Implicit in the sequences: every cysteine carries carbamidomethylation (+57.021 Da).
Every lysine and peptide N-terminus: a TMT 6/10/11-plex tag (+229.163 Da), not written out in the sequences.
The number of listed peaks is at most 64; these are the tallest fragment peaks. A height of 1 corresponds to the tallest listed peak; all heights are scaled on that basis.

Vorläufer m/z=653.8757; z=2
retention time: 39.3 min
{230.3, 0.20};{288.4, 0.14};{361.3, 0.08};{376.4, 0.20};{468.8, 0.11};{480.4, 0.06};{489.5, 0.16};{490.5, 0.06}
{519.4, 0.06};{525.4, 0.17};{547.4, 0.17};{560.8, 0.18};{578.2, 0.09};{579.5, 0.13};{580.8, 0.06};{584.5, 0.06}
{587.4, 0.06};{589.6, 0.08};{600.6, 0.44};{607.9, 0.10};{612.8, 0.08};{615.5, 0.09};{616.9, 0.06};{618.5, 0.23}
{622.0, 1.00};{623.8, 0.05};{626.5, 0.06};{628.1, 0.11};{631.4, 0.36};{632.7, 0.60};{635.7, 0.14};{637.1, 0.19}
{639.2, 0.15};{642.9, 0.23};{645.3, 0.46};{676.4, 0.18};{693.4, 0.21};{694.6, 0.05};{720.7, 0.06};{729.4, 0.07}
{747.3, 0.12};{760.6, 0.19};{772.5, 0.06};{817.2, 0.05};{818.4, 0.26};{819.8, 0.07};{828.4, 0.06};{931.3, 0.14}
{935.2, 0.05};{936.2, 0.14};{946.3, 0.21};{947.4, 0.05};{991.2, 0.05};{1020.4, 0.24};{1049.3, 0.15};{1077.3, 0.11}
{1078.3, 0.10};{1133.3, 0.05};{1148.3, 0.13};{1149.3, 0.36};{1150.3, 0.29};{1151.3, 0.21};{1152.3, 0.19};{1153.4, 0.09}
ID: MGEEAALK
Match probability: 99%
Elemental formula: C51[13C]8H101N11[15N]2O17S
Theoretical neutral mass: 1305.7368 Da
Matched intensity: 23%
Backbone bonds with an ion: 6 of 7
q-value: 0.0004
Species: Homo sapiens
Stretches of unproven order: G2-E3
Ions assigned:
645.3 parent-H2O++
631.4 y4
818.4 b6
376.4 y1
760.6 y5
676.4 b4
547.4 b3
489.5 y2
747.3 b5
361.3 b1
729.4 b5-H2O
490.5 y2 13C
519.4 a3

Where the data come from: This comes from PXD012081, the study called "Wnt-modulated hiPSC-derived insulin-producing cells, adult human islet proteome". Material from Homo sapiens was analysed. Conditions of this sample: run type: fraction series; material: hiPSC-derived pancreatic endocrine cells and adult pancreatic islets (mixed in TMT pool); extract: basic pH reversed-phase peptide fraction. enzyme=trypsin. The instrument was Orbitrap Fusion, and the fragmentation method was CID. MS2 resolution: low (0.5 m/z tolerance).